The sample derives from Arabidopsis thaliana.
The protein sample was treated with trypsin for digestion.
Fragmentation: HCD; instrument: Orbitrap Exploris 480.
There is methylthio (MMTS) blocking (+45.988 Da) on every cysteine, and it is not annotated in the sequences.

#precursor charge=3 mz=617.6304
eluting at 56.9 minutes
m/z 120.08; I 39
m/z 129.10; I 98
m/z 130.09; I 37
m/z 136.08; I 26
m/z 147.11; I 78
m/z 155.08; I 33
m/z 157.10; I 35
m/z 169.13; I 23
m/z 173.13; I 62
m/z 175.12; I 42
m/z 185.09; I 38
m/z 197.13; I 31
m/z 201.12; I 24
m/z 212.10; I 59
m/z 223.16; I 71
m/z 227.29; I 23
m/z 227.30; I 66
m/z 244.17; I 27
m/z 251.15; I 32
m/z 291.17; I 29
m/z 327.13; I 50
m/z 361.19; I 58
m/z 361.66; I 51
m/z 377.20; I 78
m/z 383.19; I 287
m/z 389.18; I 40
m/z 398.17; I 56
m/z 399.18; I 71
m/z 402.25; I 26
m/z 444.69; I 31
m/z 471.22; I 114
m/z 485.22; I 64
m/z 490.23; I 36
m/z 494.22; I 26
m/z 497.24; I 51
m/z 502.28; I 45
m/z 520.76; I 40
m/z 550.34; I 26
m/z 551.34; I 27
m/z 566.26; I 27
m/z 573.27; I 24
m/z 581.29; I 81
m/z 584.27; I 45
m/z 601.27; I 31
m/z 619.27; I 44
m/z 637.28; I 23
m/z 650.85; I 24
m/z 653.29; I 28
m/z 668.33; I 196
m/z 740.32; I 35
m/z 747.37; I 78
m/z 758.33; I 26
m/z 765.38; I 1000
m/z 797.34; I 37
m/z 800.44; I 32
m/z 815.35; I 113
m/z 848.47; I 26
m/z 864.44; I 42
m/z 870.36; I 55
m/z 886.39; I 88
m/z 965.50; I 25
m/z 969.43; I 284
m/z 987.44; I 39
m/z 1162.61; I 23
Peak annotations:
147.11  y1
377.20  y3
581.29  y5
668.33  y6
765.38  y7
383.19  y7++
864.44  y8
965.50  y9
197.13  b2
497.24  b5
584.27  b6
758.33  b8
815.35  b9
886.39  b10
987.44  b11
129.10  y1-H2O
130.09  y1-NH3
747.37  y7-H2O
566.26  b6-H2O
653.29  b7-H2O
740.32  b8-H2O
797.34  b9-H2O
969.43  b11-H2O
169.13  a2
157.10  internal PS-CO
173.13  internal TV-CO
185.09  internal PS
201.12  internal TV
212.10  internal PN
327.13  internal PND
389.18  internal PSGF
398.17  internal PNDA
490.23  internal PSGFT
619.27  internal PSGFTE
120.08  immonium F
Best hit: VPNDASSSGATVPSGFTEK
Confidence in the match: very high
Lower-ranked matches: none
Modifications: none | Molecular formula: C78H123N21O31 | Precursor mass error: -0.0 ppm | Share of listed intensity explained: 74% | Backbone bonds with an ion: 12 of 18 | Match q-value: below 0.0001 | Neutral mass: 1849.869 Da